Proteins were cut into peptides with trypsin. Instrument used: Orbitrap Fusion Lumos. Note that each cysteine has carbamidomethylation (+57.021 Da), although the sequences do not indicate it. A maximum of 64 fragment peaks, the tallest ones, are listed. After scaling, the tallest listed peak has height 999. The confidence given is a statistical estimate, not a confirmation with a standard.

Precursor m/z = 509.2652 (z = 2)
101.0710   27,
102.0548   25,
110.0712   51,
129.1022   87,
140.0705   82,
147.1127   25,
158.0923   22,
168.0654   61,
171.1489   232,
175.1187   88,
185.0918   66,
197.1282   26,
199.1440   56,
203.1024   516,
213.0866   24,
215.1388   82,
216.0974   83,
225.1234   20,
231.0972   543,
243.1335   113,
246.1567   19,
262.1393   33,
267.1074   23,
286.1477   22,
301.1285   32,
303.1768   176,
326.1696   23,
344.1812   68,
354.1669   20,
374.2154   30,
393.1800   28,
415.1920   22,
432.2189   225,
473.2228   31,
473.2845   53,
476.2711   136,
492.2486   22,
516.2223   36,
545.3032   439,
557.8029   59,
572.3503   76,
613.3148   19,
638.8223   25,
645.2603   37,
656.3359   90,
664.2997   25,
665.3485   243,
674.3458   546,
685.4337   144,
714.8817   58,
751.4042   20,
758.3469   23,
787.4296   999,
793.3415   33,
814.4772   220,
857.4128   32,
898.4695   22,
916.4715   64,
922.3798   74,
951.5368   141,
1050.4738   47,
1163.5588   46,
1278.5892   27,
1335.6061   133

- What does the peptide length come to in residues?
  9 residues.

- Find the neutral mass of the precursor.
  In daltons, 1016.516, from (m/z − 1.00728) × 2.

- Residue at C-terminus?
  Arginine (R).

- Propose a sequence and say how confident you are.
  TELEIEGAR (high)

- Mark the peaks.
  {"y1": 175.12, "y2": 246.16, "y3": 303.18, "y4": 432.22, "y5": 545.30, "y6": 674.35, "y7": 787.43, "y8": 916.47, "b2": 231.10, "b3": 344.18, "b4": 473.22, "y1-NH3": 158.09, "y3-NH3": 286.15, "y4-NH3": 415.19, "y6-H2O": 656.34, "y8-H2O": 898.47, "b2-H2O": 213.09, "b3-H2O": 326.17, "a2": 203.10, "int EL-CO": 215.14, "int EL-H2O": 225.12, "int EL": 243.13, "imm. E": 102.05}

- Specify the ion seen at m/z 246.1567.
  m/z 246.1567, ion y2, the last 2 residues (AR), charge 1+.

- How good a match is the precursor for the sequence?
  That is an error of +2.0 ppm, since the calculated m/z is 509.2642.

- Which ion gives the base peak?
  m/z 787.4296: y7, the last 7 residues (LEIEGAR), charge 1+.

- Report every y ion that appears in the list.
  y1, y2, y3, y4, y5, y6, y7 and y8.